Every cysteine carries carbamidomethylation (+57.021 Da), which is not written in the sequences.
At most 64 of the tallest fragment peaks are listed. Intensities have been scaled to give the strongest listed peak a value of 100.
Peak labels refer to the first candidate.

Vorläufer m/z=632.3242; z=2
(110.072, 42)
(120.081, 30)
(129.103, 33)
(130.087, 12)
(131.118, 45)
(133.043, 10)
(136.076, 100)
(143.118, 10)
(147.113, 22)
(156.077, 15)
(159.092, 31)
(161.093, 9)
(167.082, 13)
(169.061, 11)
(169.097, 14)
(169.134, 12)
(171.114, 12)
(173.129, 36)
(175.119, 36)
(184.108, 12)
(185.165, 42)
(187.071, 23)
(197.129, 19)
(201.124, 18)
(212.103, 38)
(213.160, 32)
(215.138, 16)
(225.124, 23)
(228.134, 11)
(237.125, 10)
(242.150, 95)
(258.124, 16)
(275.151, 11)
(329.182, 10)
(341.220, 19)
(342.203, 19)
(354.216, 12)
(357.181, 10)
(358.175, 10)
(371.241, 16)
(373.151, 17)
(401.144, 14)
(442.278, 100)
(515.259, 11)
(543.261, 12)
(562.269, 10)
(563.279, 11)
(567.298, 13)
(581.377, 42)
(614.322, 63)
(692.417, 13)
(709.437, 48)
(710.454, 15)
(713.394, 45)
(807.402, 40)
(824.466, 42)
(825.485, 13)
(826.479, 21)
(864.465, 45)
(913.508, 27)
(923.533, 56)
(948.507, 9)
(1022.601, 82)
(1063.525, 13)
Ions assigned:
ion	m/z
y(1)	147.113
y(4)	567.298
y(7)	864.465
y(1)-H2O	129.103
y(1)-NH3	130.087
a(2)	161.093
immonium F	120.081
immonium C(cam)	133.043
Candidate: TSPNPTVCFLK (moderate)
Precursor neutral mass: 1262.634 Da

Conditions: The sample originates from Homo sapiens. Proteolysis: trypsin. Spectra were acquired on Q Exactive HF.